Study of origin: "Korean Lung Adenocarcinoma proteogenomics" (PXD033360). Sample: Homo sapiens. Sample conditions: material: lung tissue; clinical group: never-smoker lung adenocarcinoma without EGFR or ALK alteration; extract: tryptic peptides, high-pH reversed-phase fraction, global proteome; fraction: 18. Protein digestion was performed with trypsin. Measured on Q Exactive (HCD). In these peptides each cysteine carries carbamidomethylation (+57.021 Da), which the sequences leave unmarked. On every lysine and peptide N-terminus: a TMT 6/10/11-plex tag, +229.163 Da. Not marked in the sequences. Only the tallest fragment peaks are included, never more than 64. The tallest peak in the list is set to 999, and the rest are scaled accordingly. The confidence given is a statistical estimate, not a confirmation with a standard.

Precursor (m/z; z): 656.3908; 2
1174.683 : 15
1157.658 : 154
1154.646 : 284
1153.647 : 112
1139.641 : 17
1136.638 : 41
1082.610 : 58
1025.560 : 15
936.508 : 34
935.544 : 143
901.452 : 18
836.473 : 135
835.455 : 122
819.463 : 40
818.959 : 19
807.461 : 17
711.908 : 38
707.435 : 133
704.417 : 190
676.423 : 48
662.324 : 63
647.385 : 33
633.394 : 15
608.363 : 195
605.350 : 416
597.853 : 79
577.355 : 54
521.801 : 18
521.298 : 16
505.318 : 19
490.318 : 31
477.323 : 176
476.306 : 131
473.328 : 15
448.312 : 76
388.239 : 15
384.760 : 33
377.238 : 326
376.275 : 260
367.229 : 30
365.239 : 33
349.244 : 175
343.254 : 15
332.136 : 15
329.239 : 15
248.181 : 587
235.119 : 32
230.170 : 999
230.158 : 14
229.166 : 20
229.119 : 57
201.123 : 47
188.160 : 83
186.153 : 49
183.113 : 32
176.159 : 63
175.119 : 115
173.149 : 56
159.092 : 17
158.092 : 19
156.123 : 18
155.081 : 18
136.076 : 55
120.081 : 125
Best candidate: FVEVMTK
Certainty: 99%
Calculated mass: 1310.7674 Da; Explained intensity: 62%; Order not fixed by the main ion series: none
Marked peaks: {"120.081": "Imm-F", "201.123": "int. VE-CO", "229.119": "int. VE", "230.170": "intact tag", "349.244": "a1+", "376.275": "y1+", "377.238": "b1+", "448.312": "a2+", "476.306": "b2+", "477.323": "y2+", "577.355": "a3+", "605.350": "b3+", "608.363": "y3+", "647.385": "precursor-H2O++", "676.423": "a4+", "704.417": "b4+", "707.435": "y4+", "807.461": "a5+", "835.455": "b5+", "836.473": "y5+", "935.544": "y6+", "936.508": "b6+"}